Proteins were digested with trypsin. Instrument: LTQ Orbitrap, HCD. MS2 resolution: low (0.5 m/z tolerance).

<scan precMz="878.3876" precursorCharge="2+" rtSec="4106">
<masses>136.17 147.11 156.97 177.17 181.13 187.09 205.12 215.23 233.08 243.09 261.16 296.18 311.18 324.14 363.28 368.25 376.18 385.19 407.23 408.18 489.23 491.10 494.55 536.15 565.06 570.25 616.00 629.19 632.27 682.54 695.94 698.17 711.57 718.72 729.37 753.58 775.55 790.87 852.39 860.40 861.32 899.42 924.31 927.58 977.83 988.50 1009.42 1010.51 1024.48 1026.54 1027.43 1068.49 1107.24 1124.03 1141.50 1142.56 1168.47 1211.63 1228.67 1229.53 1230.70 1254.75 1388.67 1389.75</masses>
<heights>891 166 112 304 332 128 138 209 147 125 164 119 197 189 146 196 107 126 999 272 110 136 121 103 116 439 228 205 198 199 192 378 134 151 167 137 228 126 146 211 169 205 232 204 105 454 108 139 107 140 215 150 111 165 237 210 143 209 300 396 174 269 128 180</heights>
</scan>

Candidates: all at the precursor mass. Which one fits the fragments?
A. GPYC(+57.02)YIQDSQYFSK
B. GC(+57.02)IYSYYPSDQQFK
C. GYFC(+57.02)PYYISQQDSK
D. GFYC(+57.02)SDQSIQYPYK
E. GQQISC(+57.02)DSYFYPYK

D - GFYC(+57.02)SDQSIQYPYK.

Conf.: very strong, 99%
Labelled peaks: 136.17 [immonium Y], 147.11 [y1], 177.17 [a2], 187.09 [b2-H2O], 205.12 [b2], 368.25 [b3], 407.23 [y3], 408.18 [y3 isotope], 570.25 [y4], 698.17 [y5], 1009.42 [y8-NH3], 1026.54 [y8], 1141.50 [y9], 1142.56 [y9 isotope], 1168.47 [b10-H2O], 1228.67 [y10], 1388.67 [y11]